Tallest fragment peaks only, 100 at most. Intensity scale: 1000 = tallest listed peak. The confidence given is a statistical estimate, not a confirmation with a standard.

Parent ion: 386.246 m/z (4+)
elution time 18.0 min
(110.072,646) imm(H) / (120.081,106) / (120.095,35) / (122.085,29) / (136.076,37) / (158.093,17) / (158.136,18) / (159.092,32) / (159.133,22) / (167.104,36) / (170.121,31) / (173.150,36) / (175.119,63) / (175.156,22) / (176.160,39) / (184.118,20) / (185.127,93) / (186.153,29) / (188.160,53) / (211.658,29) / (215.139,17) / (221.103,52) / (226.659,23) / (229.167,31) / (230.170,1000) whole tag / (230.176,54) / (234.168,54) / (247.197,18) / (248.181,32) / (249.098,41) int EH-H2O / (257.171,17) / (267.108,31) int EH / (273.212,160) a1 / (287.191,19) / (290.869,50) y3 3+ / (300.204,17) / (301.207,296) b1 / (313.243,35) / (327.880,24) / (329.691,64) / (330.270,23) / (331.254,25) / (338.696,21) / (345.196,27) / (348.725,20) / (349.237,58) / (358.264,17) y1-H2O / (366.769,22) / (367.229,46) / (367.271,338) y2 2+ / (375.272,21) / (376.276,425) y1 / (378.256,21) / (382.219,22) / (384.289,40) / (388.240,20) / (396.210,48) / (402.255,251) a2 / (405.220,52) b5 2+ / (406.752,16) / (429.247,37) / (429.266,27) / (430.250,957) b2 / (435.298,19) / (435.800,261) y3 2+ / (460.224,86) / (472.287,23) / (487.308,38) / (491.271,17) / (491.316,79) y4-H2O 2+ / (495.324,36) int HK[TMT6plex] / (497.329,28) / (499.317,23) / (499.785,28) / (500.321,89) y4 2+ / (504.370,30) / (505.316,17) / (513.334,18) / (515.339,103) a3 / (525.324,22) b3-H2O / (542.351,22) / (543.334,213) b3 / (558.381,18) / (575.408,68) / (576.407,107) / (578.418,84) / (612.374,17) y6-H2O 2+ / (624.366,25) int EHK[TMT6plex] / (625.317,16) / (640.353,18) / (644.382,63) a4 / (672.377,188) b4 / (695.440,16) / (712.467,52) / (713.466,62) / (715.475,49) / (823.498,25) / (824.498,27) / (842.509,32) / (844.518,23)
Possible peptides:
* [TMT6plex]-AEIEHK[TMT6plex]K[TMT6plex] (confidence 99%)
Modified residues: a TMT 6/10/11-plex tag on the N-terminus, a TMT 6/10/11-plex tag on K6 and a TMT 6/10/11-plex tag on K7
Formula: C61[13C]12H123N14[15N]3O18
Bonds covered: 6 of 6
Protein match: Conserved oligomeric Golgi complex subunit 1 (COG1, Q8WTW3)
Protein's organism: Homo sapiens
Order not fixed by the main ion series: none

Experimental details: The sample under study is from Homo sapiens. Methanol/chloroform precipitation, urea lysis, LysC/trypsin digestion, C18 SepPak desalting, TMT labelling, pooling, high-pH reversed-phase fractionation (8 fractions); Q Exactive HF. Recorded for this sample: run type: fraction series; material: cells; fraction: 4. Digestion: trypsin. Instrument: Q Exactive HF (fragmentation by HCD).